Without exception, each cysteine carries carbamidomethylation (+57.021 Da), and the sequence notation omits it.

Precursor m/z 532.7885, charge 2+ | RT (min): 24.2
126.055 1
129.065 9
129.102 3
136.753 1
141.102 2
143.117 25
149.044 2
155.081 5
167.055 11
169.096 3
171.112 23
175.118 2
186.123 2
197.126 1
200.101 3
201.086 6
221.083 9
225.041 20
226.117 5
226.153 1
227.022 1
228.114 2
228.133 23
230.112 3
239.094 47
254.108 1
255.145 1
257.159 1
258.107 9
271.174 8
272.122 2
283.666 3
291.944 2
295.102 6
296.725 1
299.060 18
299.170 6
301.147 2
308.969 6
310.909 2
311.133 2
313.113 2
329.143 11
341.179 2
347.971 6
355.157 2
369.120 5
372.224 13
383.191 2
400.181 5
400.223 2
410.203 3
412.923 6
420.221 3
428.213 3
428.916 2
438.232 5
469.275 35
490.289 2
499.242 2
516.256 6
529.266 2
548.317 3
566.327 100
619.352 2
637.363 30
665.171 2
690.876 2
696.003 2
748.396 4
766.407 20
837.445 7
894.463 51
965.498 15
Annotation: y5 = 566.327, y9 = 894.463, y4 = 469.275, y6 = 637.363, a2 = 143.117, b2 = 171.112, b3 = 228.133, y7 = 766.407, y10 = 965.498, y3 = 372.224, AGAE internal = 329.143, GAE internal = 258.107, AG internal = 129.065, a4 = 271.174, y8 = 837.445, AE internal = 201.086, b4 = 299.170, PQ internal = 226.117, y7-H2O = 748.396, AGA internal = 200.101, b5-H2O = 410.203, y5^2 = 283.666, b5 = 428.213, AP internal = 169.096, PPPQ internal = 420.221, y1-H2O = 129.102, AEA internal = 272.122, AP-CO internal = 141.102, y2-H2O = 257.159
Candidate: VAGAEAPPPQK, 0.99
Modifications: none; Elemental formula: C47H77N13O15; Matched intensity: 67%

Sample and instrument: The sample is from Homo sapiens. For these spectra the fragmentation method was HCD.